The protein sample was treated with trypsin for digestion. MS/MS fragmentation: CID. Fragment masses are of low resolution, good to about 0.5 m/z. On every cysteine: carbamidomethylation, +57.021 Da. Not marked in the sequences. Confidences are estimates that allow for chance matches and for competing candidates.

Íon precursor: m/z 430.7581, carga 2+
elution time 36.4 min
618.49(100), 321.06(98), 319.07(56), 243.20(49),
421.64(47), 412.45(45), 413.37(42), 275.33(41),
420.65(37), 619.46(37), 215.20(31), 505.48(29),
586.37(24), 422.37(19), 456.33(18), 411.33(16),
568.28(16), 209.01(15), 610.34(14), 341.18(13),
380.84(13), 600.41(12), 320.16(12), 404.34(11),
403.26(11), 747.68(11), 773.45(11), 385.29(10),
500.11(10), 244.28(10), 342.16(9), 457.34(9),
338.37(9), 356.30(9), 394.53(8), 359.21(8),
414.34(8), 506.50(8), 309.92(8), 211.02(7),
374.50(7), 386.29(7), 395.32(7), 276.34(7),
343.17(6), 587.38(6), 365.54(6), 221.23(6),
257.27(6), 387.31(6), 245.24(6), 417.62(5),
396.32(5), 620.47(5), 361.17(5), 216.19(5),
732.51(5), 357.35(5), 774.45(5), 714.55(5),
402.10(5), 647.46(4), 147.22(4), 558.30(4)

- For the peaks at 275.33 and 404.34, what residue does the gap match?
  The residue matching the gap of 129.01 is glutamate (E), residue mass 129.04.

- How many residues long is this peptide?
  7 residues in total.

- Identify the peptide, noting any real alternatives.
    LELTEKK	firm, 99%

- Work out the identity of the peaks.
  y5 at 618.49, b2 at 243.20, p-H2O^2 at 421.64, y2 at 275.33, y5 iso1 at 619.46, a2 at 215.20, y4 at 505.48, b5 at 586.37, y5-H2O at 600.41, y3 at 404.34, b3-H2O at 338.37, b3 at 356.30, y4 iso1 at 506.50, y5^2 at 309.92, y6^2 at 374.50, b5 iso1 at 587.38, y2-H2O at 257.27, b6 at 714.55, y1 at 147.22

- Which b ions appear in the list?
  b2, b3, b5 and b6.

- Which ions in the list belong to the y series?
  y1, y2, y3, y4, y5 and y6.